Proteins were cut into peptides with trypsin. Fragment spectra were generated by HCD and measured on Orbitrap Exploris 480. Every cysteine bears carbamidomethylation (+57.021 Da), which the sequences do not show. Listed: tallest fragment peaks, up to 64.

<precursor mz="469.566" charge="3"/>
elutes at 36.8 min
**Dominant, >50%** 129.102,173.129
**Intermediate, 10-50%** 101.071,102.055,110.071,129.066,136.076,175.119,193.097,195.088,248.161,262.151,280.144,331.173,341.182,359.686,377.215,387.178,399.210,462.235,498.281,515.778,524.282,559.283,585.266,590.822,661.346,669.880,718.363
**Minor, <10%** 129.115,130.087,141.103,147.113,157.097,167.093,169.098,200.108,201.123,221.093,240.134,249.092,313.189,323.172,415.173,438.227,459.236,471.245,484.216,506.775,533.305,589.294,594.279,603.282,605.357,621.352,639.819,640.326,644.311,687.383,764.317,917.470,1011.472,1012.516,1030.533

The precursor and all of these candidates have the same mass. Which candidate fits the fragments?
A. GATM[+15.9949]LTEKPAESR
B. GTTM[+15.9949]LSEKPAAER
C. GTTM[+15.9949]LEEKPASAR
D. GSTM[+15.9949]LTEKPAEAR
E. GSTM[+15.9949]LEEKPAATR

A. Ion matches (b and y): 13 for A, 1 for B, 1 for C, 1 for D and 2 for E.

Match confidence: probable
Peak assignments: y1 175.119; y2 262.151; y4 462.235; y5 559.283; y5^2 280.144; y6 687.383; y8 917.470; y8^2 459.236; y9 1030.533; y9^2 515.778; y10^2 589.294; y11^2 639.819; b2 129.066; y9-H2O^2 506.775; a2 101.071; imm(E) 102.055; imm(R) 129.115; y11^2 M+1 640.326